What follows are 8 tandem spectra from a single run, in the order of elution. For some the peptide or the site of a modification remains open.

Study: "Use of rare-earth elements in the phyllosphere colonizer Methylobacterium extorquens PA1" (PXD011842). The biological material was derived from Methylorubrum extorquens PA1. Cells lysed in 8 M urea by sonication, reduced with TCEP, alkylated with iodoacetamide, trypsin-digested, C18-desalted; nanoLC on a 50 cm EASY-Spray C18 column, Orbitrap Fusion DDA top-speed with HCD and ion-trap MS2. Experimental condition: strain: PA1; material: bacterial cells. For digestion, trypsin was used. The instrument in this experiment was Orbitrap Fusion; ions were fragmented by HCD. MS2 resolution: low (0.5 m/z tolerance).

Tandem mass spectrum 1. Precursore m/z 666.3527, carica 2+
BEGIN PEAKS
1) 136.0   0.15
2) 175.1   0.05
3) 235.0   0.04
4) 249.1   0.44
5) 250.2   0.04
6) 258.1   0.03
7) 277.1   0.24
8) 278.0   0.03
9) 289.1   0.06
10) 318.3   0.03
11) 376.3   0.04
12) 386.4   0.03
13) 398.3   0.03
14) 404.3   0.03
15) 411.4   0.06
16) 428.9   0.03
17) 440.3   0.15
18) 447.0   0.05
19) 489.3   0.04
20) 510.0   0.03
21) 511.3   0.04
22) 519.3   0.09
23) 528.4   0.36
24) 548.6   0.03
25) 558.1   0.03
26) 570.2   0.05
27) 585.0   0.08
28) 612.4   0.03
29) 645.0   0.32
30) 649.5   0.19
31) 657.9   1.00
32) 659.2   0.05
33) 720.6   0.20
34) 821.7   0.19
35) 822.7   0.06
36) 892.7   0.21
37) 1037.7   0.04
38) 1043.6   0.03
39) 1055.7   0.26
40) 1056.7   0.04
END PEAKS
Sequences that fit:
1. YIYATATSTGKR [0.99]
Order taken from the database: S8-K11
Ions assigned:
m/z 175.1: y1
m/z 249.1: a2
m/z 277.1: b2
m/z 411.4: y8 2+
m/z 440.3: b3
m/z 447.0: y9 2+
m/z 511.3: b4
m/z 519.3: y10-H2O 2+
m/z 528.4: y10 2+
m/z 548.6: y5
m/z 585.0: y11 2+
m/z 612.4: b5
m/z 649.5: y6
m/z 720.6: y7
m/z 821.7: y8
m/z 822.7: y8 iso1
m/z 892.7: y9
m/z 1037.7: y10-H2O
m/z 1055.7: y10
m/z 1056.7: y10 iso1

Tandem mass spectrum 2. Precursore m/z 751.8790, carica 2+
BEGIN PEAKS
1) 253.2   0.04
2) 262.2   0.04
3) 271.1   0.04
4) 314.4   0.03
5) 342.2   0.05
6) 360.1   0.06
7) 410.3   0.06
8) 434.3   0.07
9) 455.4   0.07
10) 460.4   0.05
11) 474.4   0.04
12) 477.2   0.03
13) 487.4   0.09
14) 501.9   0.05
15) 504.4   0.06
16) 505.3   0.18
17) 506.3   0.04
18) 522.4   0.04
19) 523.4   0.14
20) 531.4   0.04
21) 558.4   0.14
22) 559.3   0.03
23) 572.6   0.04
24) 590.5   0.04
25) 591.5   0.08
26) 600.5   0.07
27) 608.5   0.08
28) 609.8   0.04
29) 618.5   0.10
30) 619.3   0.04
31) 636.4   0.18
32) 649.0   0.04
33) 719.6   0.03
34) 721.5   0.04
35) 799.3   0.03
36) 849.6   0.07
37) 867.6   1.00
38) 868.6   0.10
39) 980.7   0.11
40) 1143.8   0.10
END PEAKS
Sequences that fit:
1. GGSSAYIPPDPAKDK [0.90]
Taxon: Methylorubrum extorquens
Order taken from the database: G1-A5, P8-D10, P11-K13, D14-K15
Ions assigned:
m/z 262.2: y2
m/z 271.1: b4-H2O
m/z 342.2: b5-H2O
m/z 360.1: b5
m/z 434.3: y8 2+
m/z 505.3: b6-H2O
m/z 523.4: b6
m/z 558.4: y5
m/z 559.3: y5 iso1
m/z 572.6: y10 2+
m/z 618.5: b7-H2O
m/z 636.4: b7
m/z 849.6: y8-H2O
m/z 867.6: y8
m/z 868.6: y8 iso1
m/z 980.7: y9
m/z 1143.8: y10

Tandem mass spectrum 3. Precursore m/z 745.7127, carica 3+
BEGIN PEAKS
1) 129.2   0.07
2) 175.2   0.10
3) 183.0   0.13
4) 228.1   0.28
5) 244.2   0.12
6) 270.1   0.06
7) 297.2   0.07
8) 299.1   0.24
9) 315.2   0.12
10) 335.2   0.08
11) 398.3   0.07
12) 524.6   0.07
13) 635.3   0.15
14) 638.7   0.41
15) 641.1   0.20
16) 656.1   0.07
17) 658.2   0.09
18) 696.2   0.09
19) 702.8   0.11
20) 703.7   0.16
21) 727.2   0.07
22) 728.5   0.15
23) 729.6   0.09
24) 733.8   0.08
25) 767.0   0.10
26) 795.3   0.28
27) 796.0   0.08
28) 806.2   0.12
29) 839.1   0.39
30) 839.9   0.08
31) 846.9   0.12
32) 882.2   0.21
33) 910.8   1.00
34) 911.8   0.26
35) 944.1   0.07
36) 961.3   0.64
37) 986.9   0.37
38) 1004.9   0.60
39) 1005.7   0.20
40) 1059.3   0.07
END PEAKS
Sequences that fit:
1. GAVSTGSSVVDSLGTRVESAAER [0.90]
Order taken from the database: G1-A2, S12-E22
Ions assigned:
m/z 129.2: b2
m/z 175.2: y1
m/z 228.1: b3
m/z 297.2: b4-H2O
m/z 315.2: b4
m/z 398.3: b5-H2O
m/z 638.7: y12 2+
m/z 641.1: y19 3+
m/z 696.2: y13 2+
m/z 728.5: b9-H2O
m/z 795.3: y15 2+
m/z 882.2: y17 2+
m/z 910.8: y18 2+
m/z 961.3: y19 2+
m/z 1004.9: y20 2+

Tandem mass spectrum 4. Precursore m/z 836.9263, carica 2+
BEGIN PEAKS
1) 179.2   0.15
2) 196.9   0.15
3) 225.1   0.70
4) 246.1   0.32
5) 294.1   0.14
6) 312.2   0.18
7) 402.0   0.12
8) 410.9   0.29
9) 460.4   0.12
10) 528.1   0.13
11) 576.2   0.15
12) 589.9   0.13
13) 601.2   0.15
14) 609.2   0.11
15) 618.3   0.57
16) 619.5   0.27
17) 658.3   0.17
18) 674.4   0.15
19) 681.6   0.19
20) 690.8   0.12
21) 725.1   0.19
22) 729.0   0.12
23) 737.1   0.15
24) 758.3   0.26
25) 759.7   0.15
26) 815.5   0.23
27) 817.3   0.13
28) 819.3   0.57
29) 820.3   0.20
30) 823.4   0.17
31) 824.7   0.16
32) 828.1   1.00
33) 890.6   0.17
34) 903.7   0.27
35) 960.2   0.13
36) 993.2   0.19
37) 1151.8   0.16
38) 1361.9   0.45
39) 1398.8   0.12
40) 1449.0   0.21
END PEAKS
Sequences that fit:
1. HSSPLTFGLNC[Carbamidomethyl]ALGAK [0.90]
Order taken from the database: H1-S2, P4-L5, T6-F7, G8-N10, C11-L13, G14-K16
Ions assigned:
m/z 225.1: b2
m/z 294.1: b3-H2O
m/z 312.2: b3
m/z 528.1: b10 2+
m/z 681.6: y13 2+
m/z 725.1: y14 2+
m/z 759.7: y15-H2O 2+
m/z 828.1: precursor-H2O 2+
m/z 903.7: y9
m/z 1151.8: y11
m/z 1361.9: y13
m/z 1398.8: b13
m/z 1449.0: y14

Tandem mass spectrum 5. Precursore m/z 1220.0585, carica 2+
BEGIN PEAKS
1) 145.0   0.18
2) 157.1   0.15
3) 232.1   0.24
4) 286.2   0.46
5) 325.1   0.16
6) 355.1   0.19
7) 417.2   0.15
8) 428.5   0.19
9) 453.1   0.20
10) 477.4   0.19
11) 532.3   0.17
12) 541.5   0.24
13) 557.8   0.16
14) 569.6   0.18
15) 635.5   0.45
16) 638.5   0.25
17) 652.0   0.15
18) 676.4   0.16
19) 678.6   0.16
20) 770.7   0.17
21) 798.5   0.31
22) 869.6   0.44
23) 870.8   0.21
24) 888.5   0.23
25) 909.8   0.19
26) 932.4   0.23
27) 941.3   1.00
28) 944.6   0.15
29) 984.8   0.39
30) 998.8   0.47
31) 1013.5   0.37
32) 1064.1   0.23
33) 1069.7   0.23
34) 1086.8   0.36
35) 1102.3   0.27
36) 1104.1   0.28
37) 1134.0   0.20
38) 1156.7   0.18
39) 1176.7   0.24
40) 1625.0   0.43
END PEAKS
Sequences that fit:
1. TALEGSPC[Carbamidomethyl]PSDAALAEAYGTSSAGR [0.90]
Order taken from the database: T1-L3, E4-G5, P7-L14, G19-T20, S21-A23, G24-R25
Ions assigned:
m/z 232.1: y2
m/z 286.2: b3
m/z 477.4: y5
m/z 541.5: b6-H2O
m/z 635.5: y7
m/z 638.5: b7-H2O
m/z 798.5: y8
m/z 869.6: y9
m/z 941.3: y19 2+
m/z 984.8: y20 2+
m/z 998.8: y10
m/z 1069.7: y11

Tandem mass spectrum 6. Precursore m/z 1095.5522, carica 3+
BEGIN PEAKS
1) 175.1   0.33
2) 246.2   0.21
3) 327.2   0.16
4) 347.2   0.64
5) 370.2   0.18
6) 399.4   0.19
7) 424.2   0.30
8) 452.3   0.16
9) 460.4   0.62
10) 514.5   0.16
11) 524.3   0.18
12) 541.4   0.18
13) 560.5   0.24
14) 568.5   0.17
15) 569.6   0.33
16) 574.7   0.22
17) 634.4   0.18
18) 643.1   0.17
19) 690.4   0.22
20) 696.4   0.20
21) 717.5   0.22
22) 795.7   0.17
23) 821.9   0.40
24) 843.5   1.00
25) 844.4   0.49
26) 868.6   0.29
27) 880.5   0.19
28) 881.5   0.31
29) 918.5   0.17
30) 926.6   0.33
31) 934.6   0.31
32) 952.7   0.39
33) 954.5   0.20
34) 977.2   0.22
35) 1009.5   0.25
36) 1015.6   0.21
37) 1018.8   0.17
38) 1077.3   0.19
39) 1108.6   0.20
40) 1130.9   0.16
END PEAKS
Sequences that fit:
1. HQAMFEVPNTEVPNGTVVQVVQTGYVIGDR [0.60]
Ions assigned:
m/z 175.1: y1
m/z 347.2: y3
m/z 460.4: y4
m/z 541.4: y5-H2O
m/z 643.1: b11 2+
m/z 717.5: y13 2+
m/z 843.5: b7
m/z 844.4: b7 iso1
m/z 880.5: y8
m/z 926.6: b17 2+

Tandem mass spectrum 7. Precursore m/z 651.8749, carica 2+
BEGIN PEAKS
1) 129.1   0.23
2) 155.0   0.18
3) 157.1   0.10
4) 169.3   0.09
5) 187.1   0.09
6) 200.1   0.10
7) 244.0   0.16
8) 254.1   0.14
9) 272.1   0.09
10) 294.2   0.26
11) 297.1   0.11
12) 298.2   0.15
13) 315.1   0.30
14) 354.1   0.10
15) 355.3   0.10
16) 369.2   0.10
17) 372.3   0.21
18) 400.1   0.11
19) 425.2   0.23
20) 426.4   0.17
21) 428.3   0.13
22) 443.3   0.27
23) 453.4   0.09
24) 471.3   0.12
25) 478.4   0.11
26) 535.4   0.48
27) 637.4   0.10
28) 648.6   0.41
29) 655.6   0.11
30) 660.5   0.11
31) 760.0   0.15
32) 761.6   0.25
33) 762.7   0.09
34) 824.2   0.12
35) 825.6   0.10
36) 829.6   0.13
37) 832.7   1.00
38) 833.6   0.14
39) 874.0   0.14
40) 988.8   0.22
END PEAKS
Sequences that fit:
1. AGADGVALIGALFK [0.99]
Taxon: Methylorubrum extorquens
Order taken from the database: A1-G2, A11-L12, F13-K14
Ions assigned:
m/z 129.1: b2
m/z 200.1: b3
m/z 294.2: y2
m/z 297.1: b4-H2O
m/z 315.1: b4
m/z 354.1: b5-H2O
m/z 372.3: b5
m/z 443.3: a6
m/z 453.4: b6-H2O
m/z 471.3: b6
m/z 478.4: y4
m/z 535.4: y5
m/z 637.4: b8-H2O
m/z 648.6: y6
m/z 655.6: b8
m/z 761.6: y7
m/z 762.7: y7 iso1
m/z 825.6: b10
m/z 832.7: y8
m/z 833.6: y8 iso1
m/z 988.8: y10

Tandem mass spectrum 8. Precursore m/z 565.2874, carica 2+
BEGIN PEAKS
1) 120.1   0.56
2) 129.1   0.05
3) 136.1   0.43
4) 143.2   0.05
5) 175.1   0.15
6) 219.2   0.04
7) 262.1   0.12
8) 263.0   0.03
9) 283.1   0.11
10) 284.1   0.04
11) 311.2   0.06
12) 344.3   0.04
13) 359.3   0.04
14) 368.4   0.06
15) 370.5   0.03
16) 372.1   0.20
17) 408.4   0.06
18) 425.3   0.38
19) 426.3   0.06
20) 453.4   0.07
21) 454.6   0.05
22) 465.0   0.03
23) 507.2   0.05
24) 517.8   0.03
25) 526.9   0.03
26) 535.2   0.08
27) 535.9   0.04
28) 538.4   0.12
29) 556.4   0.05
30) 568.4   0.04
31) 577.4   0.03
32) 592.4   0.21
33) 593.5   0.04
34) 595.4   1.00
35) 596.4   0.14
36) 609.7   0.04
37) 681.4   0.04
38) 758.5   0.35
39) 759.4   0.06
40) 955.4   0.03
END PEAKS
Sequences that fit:
1. [Gln->pyro-Glu]-QLFYGLYSR [0.99]
Order taken from the database: Q1-L2
Ions assigned:
m/z 120.1: imm(F)
m/z 136.1: imm(Y)
m/z 175.1: y1
m/z 262.1: y2
m/z 344.3: a3
m/z 372.1: b3
m/z 425.3: y3
m/z 426.3: y3 iso1
m/z 453.4: y7 2+
m/z 535.2: b4
m/z 538.4: y4
m/z 556.4: precursor-H2O 2+
m/z 577.4: y5-H2O
m/z 592.4: b5
m/z 593.5: b5 iso1
m/z 595.4: y5
m/z 596.4: y5 iso1
m/z 758.5: y6
m/z 759.4: y6 iso1
m/z 955.4: b8